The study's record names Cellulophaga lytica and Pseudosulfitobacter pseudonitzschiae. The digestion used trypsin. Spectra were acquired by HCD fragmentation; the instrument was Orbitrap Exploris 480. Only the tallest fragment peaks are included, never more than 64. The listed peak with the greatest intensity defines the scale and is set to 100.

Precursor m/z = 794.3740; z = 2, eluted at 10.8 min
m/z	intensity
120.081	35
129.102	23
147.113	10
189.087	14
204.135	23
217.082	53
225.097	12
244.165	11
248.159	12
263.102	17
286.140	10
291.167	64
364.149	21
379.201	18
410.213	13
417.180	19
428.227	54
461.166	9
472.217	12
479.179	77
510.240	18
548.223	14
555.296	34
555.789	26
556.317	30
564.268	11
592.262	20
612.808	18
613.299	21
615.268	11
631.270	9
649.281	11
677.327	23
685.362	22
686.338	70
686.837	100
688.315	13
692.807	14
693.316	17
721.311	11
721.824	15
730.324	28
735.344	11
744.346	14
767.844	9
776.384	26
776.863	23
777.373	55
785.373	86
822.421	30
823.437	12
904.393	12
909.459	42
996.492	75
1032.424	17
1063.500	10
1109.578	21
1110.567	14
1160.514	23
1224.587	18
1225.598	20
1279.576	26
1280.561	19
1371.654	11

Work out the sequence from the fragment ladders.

Precursor record: m/z 794.3740 | charge 2+ | neutral mass 1586.733 Da.

y ladder (C-terminus first), start = water + proton (19.018):
y1 147.113: +128.095 = K
y2 204.135: +57.022 = G
y3 291.167: +87.032 = S
y4 428.227: +137.060 = H
y5 556.317: +128.090 = K
y6 685.362: +129.045 = E
y7 822.421: +137.059 = H
y8 909.459: +87.038 = S
y9 996.492: +87.033 = S
y10 1109.578: +113.086 = L/I
y11 1224.587: +115.009 = D
y12 1371.654: +147.067 = F
How far from the last y ion to MH+? 216.09 = tentatively C + L/I, or D + T, or E + S, order unknown

b series, read from the N-terminus, starting from a proton (1.007):
b2 217.082: +216.075 = tentatively C + L/I, or D + T, or E + S, order unknown
b3 364.149: +147.067 = F
b4 479.179: +115.030 = D
b5 592.262: +113.083 = L/I
b? 1032.424: +440.162 = an unread stretch
b? 1160.514: +128.090 = K

Reading, N- to C-terminus: <gap 216.075>FDLSSHEKHSGK (unresolved stretches are given as masses). I and L are not distinguished.

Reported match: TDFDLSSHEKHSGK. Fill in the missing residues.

TD weighs 216.075, for the gap of 216.075.
Total: 1586.732 Da calculated, 1586.733 Da from the precursor.

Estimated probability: 99%
Interpreted peaks: {"120.081": "immonium F", "129.102": "y1-H2O", "147.113": "y1", "189.087": "a2", "204.135": "y2", "217.082": "b2", "225.097": "internal SH", "263.102": "internal DF", "291.167": "y3", "364.149": "b3", "410.213": "y4-H2O", "428.227": "y4", "461.166": "b4-H2O", "479.179": "b4", "555.296": "y10(2+)", "556.317": "y5", "564.268": "a5", "592.262": "b5", "612.808": "y11(2+)", "649.281": "b11(2+)", "677.327": "y12-H2O(2+)", "685.362": "y6", "686.338": "y12(2+)", "686.837": "y12(2+)+i", "692.807": "b12(2+)", "721.311": "b13(2+)", "735.344": "y13-NH3(2+)", "785.373": "parent-H2O(2+)", "822.421": "y7", "909.459": "y8", "996.492": "y9", "1032.424": "b9", "1109.578": "y10", "1160.514": "b10", "1224.587": "y11", "1225.598": "y11+i", "1279.576": "b11-H2O", "1280.561": "b11-NH3", "1371.654": "y12"}